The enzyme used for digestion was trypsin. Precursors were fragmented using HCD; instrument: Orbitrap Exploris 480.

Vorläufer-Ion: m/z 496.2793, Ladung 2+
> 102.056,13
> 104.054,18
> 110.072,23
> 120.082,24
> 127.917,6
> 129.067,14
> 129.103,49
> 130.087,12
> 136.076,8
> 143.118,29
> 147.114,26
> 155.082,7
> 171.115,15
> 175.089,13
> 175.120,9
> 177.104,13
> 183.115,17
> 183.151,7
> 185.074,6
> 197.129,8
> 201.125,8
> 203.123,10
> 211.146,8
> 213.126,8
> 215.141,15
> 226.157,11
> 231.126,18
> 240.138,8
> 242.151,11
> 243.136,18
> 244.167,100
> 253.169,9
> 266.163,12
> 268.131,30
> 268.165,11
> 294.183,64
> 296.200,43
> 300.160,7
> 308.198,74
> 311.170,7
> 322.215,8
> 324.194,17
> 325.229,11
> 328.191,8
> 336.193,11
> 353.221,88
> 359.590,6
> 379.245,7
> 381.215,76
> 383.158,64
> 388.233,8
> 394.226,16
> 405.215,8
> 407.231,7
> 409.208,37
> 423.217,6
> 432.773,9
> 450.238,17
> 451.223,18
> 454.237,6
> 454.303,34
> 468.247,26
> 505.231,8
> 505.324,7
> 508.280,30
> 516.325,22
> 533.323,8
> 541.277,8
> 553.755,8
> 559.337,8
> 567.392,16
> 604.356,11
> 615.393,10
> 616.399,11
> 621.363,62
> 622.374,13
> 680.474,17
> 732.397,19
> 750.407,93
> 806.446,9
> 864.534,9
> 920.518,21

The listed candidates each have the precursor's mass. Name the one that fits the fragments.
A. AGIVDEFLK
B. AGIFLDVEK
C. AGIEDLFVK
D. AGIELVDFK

It is D, AGIELVDFK. Matched ions (b and y): 5 for A, 5 for B, 6 for C and 9 for D.

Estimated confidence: 0.99
Annotated peaks: 102.056: imm. E, 120.082: imm. F, 129.067: b2, 129.103: y1-H2O, 130.087: y1-NH3, 147.114: y1, 242.151: b3, 294.183: y2, 328.191: int LVD, 409.208: y3, 508.280: y4, 621.363: y5, 732.397: y6-H2O, 750.407: y6, 920.518: y8